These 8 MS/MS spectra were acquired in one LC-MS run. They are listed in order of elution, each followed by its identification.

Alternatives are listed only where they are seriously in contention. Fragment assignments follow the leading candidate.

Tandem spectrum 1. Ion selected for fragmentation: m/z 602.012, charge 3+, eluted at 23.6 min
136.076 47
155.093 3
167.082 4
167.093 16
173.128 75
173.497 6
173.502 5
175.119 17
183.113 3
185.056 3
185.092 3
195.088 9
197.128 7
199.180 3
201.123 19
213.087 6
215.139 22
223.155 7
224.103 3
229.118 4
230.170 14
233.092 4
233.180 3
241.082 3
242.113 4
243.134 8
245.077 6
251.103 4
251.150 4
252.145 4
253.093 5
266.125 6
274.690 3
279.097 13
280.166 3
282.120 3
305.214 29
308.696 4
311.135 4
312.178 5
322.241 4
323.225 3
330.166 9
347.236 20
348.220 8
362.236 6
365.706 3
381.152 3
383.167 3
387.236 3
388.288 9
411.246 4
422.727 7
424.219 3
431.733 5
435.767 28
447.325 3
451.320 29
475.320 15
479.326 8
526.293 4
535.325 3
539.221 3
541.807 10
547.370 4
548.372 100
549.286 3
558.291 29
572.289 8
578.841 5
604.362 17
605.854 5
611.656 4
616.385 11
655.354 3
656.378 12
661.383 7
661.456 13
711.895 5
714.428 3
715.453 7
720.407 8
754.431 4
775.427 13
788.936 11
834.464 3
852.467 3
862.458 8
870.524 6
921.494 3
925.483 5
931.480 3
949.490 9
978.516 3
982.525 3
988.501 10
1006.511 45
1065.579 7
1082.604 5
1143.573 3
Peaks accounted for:
y1 451.320
y2 548.372
y2 2+ 274.690
y3 661.456
b1 362.236
b2 475.320
b3 604.362
b4 661.383
b5 775.427
b6 862.458
b7 949.490
b8 1006.511
b9 1143.573
b9 2+ 572.289
b7-H2O 931.480
b8-H2O 988.501
a2 447.325
a6 834.464
a7 921.494
a8 978.516
internal SGH 282.120
cleaved tag 305.214
Leading candidate: (tmtpro)-GIEGNSSGHLPK(tmtpro) (secure)
Bonds covered: 11 of 11 | Source protein: Zinc finger C2HC domain-containing protein 1A (Zc2hc1a, A0A8I6AU51)

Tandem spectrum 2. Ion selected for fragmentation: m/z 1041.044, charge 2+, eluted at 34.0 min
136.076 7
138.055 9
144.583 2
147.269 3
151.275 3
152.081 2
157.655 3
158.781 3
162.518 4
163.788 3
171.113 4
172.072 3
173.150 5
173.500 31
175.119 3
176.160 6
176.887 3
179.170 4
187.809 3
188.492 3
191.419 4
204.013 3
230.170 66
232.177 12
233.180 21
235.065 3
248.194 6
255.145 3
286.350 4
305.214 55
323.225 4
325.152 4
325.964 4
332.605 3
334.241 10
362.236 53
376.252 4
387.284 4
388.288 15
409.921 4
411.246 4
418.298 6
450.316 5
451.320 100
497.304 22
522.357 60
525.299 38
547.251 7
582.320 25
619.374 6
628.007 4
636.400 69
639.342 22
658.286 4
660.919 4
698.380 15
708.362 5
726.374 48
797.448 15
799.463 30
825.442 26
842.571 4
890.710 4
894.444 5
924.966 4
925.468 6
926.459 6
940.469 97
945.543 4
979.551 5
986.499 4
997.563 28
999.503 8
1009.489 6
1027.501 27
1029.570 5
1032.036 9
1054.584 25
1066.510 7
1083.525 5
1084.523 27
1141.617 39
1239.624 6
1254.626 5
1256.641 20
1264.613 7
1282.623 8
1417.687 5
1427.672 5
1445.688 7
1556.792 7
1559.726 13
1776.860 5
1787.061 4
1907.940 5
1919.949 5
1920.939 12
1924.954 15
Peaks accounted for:
y1 451.320
y2 522.357
y3 636.400
y4 799.463
y6 997.563
y7 1054.584
y8 1141.617
y9 1256.641
y13 1556.792
b1 362.236
b2 525.299
b3 582.320
b4 639.342
b5 726.374
b6 825.442
b7 940.469
b8 1027.501
b9 1084.523
b11 1282.623
b12 1445.688
b13 1559.726
y3-NH3 619.374
y6-H2O 979.551
y9-NH3 1239.624
b5-H2O 708.362
b8-H2O 1009.489
b9-H2O 1066.510
b11-H2O 1264.613
b12-H2O 1427.672
a1 334.241
a2 497.304
a5 698.380
a6 797.448
a8 999.503
a11 1254.626
a12 1417.687
precursor-H2O 2+ 1032.036
internal PTYNA 547.251
immonium Y 136.076
cleaved tag 305.214
Leading candidate: (tmtpro)-GYGGSVDSGPTYNAK(tmtpro) (secure)
Bonds covered: 13 of 14 | Source protein: ADAM metallopeptidase domain 9 (Adam9, A0ABK0LPS1)

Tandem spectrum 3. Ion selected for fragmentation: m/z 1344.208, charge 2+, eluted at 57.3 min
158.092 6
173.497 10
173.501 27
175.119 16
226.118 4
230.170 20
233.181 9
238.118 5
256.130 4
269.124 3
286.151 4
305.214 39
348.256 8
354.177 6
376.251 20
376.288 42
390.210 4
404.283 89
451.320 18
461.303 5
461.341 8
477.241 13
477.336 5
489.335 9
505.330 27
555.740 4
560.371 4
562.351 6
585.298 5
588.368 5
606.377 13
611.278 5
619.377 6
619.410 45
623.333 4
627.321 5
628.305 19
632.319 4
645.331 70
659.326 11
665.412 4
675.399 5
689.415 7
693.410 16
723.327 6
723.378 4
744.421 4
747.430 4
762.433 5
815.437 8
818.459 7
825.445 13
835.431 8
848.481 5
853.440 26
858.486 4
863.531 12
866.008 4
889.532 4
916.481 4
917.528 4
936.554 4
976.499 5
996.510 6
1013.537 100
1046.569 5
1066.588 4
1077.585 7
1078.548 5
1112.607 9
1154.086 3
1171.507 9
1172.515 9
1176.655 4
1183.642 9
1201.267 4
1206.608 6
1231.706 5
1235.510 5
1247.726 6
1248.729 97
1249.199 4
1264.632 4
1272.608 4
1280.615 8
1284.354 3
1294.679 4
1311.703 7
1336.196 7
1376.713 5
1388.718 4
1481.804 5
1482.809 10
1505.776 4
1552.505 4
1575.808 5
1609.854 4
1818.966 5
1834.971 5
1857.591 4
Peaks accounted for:
y1 175.119
y3 390.210
y4 477.241
y6 645.331
y8 815.437
y9 916.481
y10 1013.537
y11 1112.607
y12 1183.642
y13 1311.703
y15 1481.804
y16 1609.854
y18 1834.971
b1 404.283
b2 505.330
b3 606.377
b4 693.410
b5 853.440
b7 1078.548
b8 1206.608
b10 1376.713
b12 1575.808
y1-NH3 158.092
y2-NH3 286.151
y6-H2O 627.321
y6-NH3 628.305
y10-NH3 996.510
y13-NH3 1294.679
b3-H2O 588.368
b4-H2O 675.399
b5-H2O 835.431
a1 376.288
a2 477.336
a4 665.412
a5 825.445
internal PQ 226.118
internal PTG-H2O 238.118
internal PTG 256.130
internal PQQ 354.177
cleaved tag 305.214
Leading candidate: (tmtpro)-VTTSC(cam)PQQGLQAVPTGIPASSQR (secure)
Bonds covered: 17 of 22 | Source protein: Reticulon-4 receptor (Rtn4r, Q99M75)

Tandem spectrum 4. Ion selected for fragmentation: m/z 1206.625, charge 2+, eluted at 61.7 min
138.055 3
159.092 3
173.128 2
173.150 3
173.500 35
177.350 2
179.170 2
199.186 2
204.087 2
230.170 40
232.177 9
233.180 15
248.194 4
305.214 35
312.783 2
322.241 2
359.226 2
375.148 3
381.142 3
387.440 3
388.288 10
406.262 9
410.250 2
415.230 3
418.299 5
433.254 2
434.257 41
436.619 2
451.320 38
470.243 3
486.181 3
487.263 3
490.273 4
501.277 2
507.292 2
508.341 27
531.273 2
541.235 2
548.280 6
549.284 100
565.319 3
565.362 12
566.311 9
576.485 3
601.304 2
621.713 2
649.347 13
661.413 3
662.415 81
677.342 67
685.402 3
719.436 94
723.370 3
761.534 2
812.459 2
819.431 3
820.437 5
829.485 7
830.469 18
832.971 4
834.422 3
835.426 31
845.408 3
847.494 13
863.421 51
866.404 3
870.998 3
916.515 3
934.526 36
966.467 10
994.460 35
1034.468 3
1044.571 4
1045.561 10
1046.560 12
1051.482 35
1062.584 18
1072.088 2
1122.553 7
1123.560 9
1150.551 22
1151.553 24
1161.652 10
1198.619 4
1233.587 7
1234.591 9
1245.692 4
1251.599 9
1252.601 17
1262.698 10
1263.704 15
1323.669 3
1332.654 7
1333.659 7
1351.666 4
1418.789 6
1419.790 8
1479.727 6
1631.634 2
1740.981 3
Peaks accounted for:
y1 451.320
y2 508.341
y3 565.362
y4 662.415
y5 719.436
y6 847.494
y7 934.526
y8 1062.584
y9 1161.652
y10 1262.698
y12 1418.789
b1 434.257
b2 549.284
b3 677.342
b4 863.421
b5 994.460
b6 1051.482
b7 1150.551
b8 1251.599
y6-NH3 830.469
y7-H2O 916.515
y8-H2O 1044.571
y8-NH3 1045.561
b2-H2O 531.273
b4-H2O 845.408
b8-H2O 1233.587
b9-H2O 1332.654
a1 406.262
a3 649.347
a4 835.426
a5 966.467
a7 1122.553
internal WMG 375.148
immonium W 159.092
cleaved tag 305.214
y8-NH3 iso1 1046.560
a7 iso1 1123.560
b7 iso1 1151.553
b8-H2O iso1 1234.591
y10 iso1 1263.704
b9-H2O iso1 1333.659
y12 iso1 1419.790
Leading candidate: (tmtpro)-EDQWMGVTVQSQGPGGK(tmtpro) (secure)
Bonds covered: 16 of 16 | Source protein: Integrin subunit alpha 6 (Itga6, A0ABK0LL92)

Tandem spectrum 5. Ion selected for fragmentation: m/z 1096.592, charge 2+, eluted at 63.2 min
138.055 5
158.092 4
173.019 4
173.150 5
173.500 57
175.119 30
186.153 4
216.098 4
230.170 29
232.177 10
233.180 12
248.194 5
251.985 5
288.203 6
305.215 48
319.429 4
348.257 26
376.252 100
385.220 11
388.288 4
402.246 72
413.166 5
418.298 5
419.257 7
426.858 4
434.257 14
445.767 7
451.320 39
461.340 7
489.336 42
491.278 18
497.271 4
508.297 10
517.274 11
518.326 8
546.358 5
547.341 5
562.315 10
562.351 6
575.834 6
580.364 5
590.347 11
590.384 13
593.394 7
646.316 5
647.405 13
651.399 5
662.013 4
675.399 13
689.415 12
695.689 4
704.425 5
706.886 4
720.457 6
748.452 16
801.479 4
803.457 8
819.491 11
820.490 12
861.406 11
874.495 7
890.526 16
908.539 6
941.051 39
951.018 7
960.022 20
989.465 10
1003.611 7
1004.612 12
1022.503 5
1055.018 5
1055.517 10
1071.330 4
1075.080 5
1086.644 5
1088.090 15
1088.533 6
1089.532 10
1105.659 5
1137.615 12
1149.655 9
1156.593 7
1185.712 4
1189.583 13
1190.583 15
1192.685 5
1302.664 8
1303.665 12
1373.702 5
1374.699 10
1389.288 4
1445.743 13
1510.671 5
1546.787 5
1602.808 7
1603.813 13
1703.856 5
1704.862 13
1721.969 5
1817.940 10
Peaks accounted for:
y1 175.119
y2 288.203
y3 402.246
y4 517.274
y5 646.316
y7 861.406
y8 989.465
y9 1088.533
y10 1189.583
y11 1302.664
y12 1373.702
y15 1602.808
y16 1703.856
b1 376.252
b2 489.336
b3 590.384
b4 647.405
b5 748.452
b6 819.491
b7 890.526
b8 1003.611
y1-NH3 158.092
y3-NH3 385.220
b6-H2O 801.479
b9-H2O 1086.644
b10-H2O 1185.712
a1 348.257
a2 461.340
a5 720.457
precursor-NH3 2+ 1088.090
internal QS 216.098
cleaved tag 305.215
b6 iso1 820.490
y10 iso1 1190.583
y11 iso1 1303.665
y15 iso1 1603.813
Leading candidate: (tmtpro)-ALTGTAALTVQSQEDNLR (secure)
Bonds covered: 16 of 17 | Source protein: Leukotriene A-4 hydrolase (Lta4h, P30349)

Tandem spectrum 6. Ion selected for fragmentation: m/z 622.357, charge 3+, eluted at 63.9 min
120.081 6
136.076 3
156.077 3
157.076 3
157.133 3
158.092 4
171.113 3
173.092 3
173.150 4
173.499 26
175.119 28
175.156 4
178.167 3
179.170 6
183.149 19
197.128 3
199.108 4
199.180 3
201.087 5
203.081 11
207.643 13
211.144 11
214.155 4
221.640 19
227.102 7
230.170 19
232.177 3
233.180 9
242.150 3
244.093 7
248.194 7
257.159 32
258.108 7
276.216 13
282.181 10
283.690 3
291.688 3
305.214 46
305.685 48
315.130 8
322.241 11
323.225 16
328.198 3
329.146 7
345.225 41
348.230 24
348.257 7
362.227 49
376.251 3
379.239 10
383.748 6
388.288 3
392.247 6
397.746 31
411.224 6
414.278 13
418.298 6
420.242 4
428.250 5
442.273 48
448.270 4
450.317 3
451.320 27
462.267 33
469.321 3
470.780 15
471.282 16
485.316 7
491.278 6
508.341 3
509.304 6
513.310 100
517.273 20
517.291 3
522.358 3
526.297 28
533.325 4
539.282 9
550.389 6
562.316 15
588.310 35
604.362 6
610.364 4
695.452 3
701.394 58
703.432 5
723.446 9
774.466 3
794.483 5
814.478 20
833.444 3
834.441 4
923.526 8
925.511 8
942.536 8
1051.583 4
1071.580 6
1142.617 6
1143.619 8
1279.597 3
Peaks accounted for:
y1 175.119
y3 345.225
y5 517.273
y6 588.310
y7 701.394
y8 814.478
y9 942.536
y10 1071.580
y11 1142.617
b1 442.273
b1 2+ 221.640
b2 513.310
b2 2+ 257.159
b3 610.364
b3 2+ 305.685
b4 723.446
b4 2+ 362.227
b5 794.483
b5 2+ 397.746
b6 923.526
b6 2+ 462.267
b7 1051.583
b7 2+ 526.297
y1-NH3 158.092
y3-NH3 328.198
y9-NH3 925.511
b7-H2O 2+ 517.291
a1 414.278
a2 485.316
a4 695.452
internal AV 171.113
internal AE-CO 173.092
internal PL-CO 183.149
internal AE 201.087
internal PL 211.144
internal QI-CO 214.155
internal QI 242.150
internal AGD 244.093
internal EQ 258.108
internal APL 282.181
internal AGDA 315.130
internal AEQ 329.146
internal PLAE 411.224
internal PLAEQ 539.282
cleaved tag 305.214
y11 iso1 1143.619
Leading candidate: (tmtpro)-HAPLAEQILAGDAVR (secure)
Bonds covered: 12 of 14 | Source protein: Bystin (Bysl, Q80WL2)

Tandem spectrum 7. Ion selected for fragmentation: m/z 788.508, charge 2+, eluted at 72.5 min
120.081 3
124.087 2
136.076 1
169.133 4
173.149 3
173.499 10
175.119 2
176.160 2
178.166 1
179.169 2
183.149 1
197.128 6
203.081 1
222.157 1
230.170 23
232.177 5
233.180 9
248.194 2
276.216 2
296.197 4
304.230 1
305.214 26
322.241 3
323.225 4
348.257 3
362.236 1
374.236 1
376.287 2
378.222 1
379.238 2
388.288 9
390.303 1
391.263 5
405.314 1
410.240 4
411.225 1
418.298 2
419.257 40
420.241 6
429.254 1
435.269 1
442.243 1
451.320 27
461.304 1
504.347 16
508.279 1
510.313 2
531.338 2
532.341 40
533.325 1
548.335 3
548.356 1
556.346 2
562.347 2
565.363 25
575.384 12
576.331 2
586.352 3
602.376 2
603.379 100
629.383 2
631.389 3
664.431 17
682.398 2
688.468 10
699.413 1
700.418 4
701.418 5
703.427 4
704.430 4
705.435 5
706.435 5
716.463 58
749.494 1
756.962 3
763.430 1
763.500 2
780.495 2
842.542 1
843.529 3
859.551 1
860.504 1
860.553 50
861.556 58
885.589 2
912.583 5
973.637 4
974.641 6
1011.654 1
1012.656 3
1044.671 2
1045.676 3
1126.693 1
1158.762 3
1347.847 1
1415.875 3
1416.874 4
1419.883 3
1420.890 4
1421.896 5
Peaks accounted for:
y1 451.320
y2 565.363
y3 664.431
y4 763.500
y5 860.553
y6 973.637
y7 1044.671
b1 419.257
b2 532.341
b3 603.379
b4 716.463
b6 912.583
b7 1011.654
y2-NH3 548.335
y5-NH3 843.529
b3-NH3 586.352
a1 391.263
a2 504.347
a3 575.384
a4 688.468
internal PV-CO 169.133
internal PV 197.128
internal PVV 296.197
internal PVVN 410.240
cleaved tag 305.214
Leading candidate: (tmtpro)-NLAIPVVNK(tmtpro) (secure)
Bonds covered: 8 of 8 | Source protein: Rap1 GTPase-GDP dissociation stimulator 1 (Rap1gds1, A0A0G2K1D2)

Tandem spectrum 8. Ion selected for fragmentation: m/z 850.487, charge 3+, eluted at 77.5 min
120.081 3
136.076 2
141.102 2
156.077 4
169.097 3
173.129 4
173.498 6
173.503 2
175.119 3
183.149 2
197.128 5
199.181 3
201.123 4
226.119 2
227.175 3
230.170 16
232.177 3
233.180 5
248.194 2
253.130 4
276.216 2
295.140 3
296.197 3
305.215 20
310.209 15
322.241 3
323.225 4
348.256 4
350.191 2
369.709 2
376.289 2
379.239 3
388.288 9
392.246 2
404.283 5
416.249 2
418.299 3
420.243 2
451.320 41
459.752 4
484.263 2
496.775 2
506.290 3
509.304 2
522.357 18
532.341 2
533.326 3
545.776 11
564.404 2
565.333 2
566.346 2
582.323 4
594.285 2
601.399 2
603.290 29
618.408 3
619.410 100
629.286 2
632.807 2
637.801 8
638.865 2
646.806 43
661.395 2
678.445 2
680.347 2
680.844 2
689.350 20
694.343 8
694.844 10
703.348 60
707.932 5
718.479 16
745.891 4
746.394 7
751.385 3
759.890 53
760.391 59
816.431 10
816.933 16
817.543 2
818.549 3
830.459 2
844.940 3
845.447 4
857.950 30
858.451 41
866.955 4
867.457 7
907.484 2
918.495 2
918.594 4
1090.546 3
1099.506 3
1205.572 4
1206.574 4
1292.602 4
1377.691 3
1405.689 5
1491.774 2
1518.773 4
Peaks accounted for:
y1 451.320
y2 522.357
y3 619.410
y3 2+ 310.209
y4 718.479
y5 817.543
y6 918.594
b3 661.395
b5 918.495
b5 2+ 459.752
b7 1090.546
b7 2+ 545.776
b8 1205.572
b8 2+ 603.290
b9 1292.602
b9 2+ 646.806
b10 1405.689
b10 2+ 703.348
b11 1518.773
b11 2+ 759.890
b12 2+ 816.431
b13 2+ 866.955
y3-H2O 601.399
b8-H2O 2+ 594.285
b9-H2O 2+ 637.801
b10-H2O 2+ 694.343
b13-H2O 2+ 857.950
b14-H2O 2+ 907.484
a10 1377.691
internal PA-CO 141.102
internal PA 169.097
internal SL-CO 173.129
internal VP 197.128
internal LL-CO 199.181
internal SL 201.123
internal LL 227.175
internal VVP 296.197
cleaved tag 305.215
b10-H2O 2+ iso1 694.844
b11 2+ iso1 760.391
b12 2+ iso1 816.933
b13-H2O 2+ iso1 858.451
b13 2+ iso1 867.457
b8 iso1 1206.574
Leading candidate: (tmtpro)-RAEQEGDDSLLITVVPAK(tmtpro) (secure)
Bonds covered: 13 of 17 | Source protein: Nexilin (Nexn, Q9Z2J4)

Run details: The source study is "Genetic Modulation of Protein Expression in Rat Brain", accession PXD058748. The specimen is from Rattus norvegicus. The sample: material: whole brain. The proteins had been digested by trypsin. Recorded with HCD fragmentation (instrument: Orbitrap Fusion).